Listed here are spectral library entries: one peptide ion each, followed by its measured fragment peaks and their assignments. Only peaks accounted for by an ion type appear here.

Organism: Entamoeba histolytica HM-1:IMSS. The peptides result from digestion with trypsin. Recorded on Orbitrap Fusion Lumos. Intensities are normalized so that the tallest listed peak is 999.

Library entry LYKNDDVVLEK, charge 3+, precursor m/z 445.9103
#1 147.113 / 999 = y1
#2 249.160 / 440 = a2
#3 258.145 / 673 = y2-18
#4 276.156 / 566 = y2
#5 345.104 / 150 = internal NDD
#6 375.177 / 159 = b6^2+
#7 389.240 / 925 = y3
#8 444.173 / 178 = internal NDDV
#9 473.199 / 301 = internal KNDD
#10 488.308 / 770 = y4
#11 521.777 / 133 = b9-18^2+
#12 530.288 / 368 = y9^2+
#13 587.377 / 194 = y5
#14 611.818 / 160 = y10^2+
#15 634.315 / 103 = b5
#16 702.404 / 118 = y6
#17 732.320 / 90 = b6-17
#18 749.346 / 526 = b6
#19 817.428 / 85 = y7
#20 848.412 / 158 = b7
#21 931.472 / 627 = y8
P(correct): 99%

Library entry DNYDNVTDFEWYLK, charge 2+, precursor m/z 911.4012
#1 159.092 / 127 = imm W
#2 201.123 / 64 = internal VT
#3 202.082 / 166 = a2
#4 212.067 / 122 = b2-18
#5 213.051 / 135 = b2-17
#6 230.077 / 999 = b2
#7 260.196 / 241 = y2
#8 322.156 / 56 = internal WY-28
#9 350.151 / 98 = internal WY
#10 375.131 / 52 = b3-18
#11 376.115 / 100 = b3-17
#12 393.141 / 275 = b3
#13 423.260 / 347 = y3
#14 463.196 / 52 = internal FEW
#15 490.158 / 71 = b4-18
#16 491.142 / 73 = b4-17
#17 493.193 / 66 = internal TDFE
#18 508.169 / 77 = b4
#19 605.185 / 92 = b5-17
#20 609.340 / 301 = y4
#21 622.211 / 57 = b5
#22 704.258 / 93 = b6-17
#23 721.279 / 127 = b6
#24 738.385 / 123 = y5
#25 885.456 / 244 = y6
#26 1000.474 / 202 = y7
#27 1101.523 / 779 = y8
#28 1200.594 / 184 = y9
#29 1297.615 / 54 = y10-17
#30 1314.639 / 148 = y10
#31 1429.662 / 192 = y11
#32 1430.667 / 196 = y11 iso1
P(correct): 99%

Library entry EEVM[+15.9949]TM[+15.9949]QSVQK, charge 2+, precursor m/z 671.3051
#1 147.113 / 578 = y1
#2 231.097 / 609 = a2
#3 241.082 / 438 = b2-18
#4 247.112 / 165 = internal VM[+15.9949]
#5 249.091 / 149 = internal M[+15.9949]T
#6 257.161 / 280 = y2-18
#7 258.145 / 513 = y2-17
#8 259.092 / 999 = b2
#9 275.171 / 435 = y2
#10 340.150 / 501 = b3-18
#11 358.162 / 134 = b3
#12 374.240 / 214 = y3
#13 377.149 / 96 = internal TM[+15.9949]Q
#14 410.207 / 113 = y7-18^2+
#15 460.728 / 225 = y8-64^2+
#16 461.272 / 514 = y4
#17 483.722 / 200 = y8-18^2+
#18 487.185 / 195 = b4-18
#19 492.730 / 138 = y8^2+
#20 510.263 / 241 = y9-64^2+
#21 524.185 / 60 = internal M[+15.9949]TM[+15.9949]Q
#22 533.259 / 151 = y9-18^2+
#23 542.262 / 161 = y9^2+
#24 572.306 / 169 = y5-17
#25 588.229 / 59 = b5-18
#26 589.333 / 304 = y5
#27 736.364 / 439 = y6
#28 773.414 / 546 = y7-64
#29 819.403 / 167 = y7-18
#30 820.394 / 83 = y7-17
#31 837.413 / 936 = y7
#32 920.448 / 645 = y8-64
#33 967.430 / 75 = y8-17
#34 984.450 / 529 = y8
#35 1019.517 / 272 = y9-64
#36 1083.513 / 190 = y9
P(correct): 99%

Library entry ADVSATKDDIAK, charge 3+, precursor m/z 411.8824
#1 129.102 / 999 = y1-18
#2 130.086 / 524 = y1-17
#3 147.113 / 760 = y1
#4 159.076 / 254 = a2
#5 187.071 / 144 = b2
#6 218.150 / 105 = y2
#7 395.719 / 84 = y7^2+
#8 474.753 / 260 = y9^2+
#9 561.286 / 84 = y5
#10 581.801 / 103 = y11^2+
#11 689.382 / 110 = y6
#12 790.425 / 115 = y7
#13 861.466 / 73 = y8
#14 948.502 / 134 = y9
P(correct): 99%

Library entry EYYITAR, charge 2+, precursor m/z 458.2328
#1 102.055 / 52 = a1
#2 112.087 / 19 = imm R-17
#3 136.076 / 999 = imm Y
#4 158.092 / 21 = y1-17
#5 173.092 / 25 = internal TA
#6 175.119 / 210 = y1
#7 229.129 / 28 = y2-17
#8 246.156 / 84 = y2
#9 249.160 / 138 = internal YI-28
#10 265.118 / 403 = a2
#11 275.102 / 40 = b2-18
#12 277.154 / 36 = internal YI
#13 293.113 / 71 = b2
#14 303.176 / 30 = y5-18^2+
#15 330.177 / 63 = y3-17
#16 347.203 / 616 = y3
#17 438.167 / 23 = b3-18
#18 442.277 / 26 = y4-18
#19 443.260 / 22 = y4-17
#20 460.288 / 506 = y4
#21 623.350 / 581 = y5
#22 786.408 / 56 = y6
P(correct): 99%